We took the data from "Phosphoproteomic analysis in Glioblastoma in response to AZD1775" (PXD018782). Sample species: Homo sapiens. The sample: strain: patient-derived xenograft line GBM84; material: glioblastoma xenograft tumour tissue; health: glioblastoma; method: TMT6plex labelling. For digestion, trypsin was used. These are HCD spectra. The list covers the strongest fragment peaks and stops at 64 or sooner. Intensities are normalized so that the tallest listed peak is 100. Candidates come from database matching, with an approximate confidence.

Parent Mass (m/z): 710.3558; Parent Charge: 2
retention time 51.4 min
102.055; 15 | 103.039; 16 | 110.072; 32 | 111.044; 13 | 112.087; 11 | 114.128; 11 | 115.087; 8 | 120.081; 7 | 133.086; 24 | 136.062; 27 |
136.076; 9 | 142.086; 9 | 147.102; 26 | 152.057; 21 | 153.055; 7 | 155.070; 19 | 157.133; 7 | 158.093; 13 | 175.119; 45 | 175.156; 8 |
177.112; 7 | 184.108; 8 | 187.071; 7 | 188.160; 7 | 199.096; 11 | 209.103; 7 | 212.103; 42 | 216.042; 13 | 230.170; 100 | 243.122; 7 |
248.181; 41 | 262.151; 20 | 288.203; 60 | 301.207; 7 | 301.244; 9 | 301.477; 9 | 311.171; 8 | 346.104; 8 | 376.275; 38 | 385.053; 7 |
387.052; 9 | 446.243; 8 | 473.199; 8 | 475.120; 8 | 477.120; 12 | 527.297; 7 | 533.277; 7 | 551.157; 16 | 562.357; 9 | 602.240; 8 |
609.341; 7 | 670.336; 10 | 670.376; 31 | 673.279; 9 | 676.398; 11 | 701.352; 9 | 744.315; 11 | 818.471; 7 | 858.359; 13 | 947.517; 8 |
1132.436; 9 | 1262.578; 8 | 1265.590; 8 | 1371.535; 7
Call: [+229.1629]-Y[+79.9663]EAANWK[+229.1629] (fairly confident, 90%)
Elemental formula: C57[13C]8H97N12[15N]2O19P
Theoretical neutral mass: 1418.7001 Da
Error: -2.2 ppm
Bonds covered: 6 of 6
Source protein: Proteasome subunit alpha type-6 (PSMA6, P60900)
Organism: Homo sapiens
Measured neutral mass: 1418.697 Da
Stretches of unproven order: none
Matched peaks: {"y1": 376.275, "y2": 562.357, "y3": 676.398, "y5": 818.471, "y6": 947.517, "b1": 473.199, "b2": 602.240, "b3": 673.279, "b4": 744.315, "b5": 858.359, "precursor-H2O 2+": 701.352, "immonium E": 102.055, "immonium Y": 136.076, "immonium Y(ph)": 216.042, "tag ion": 230.170}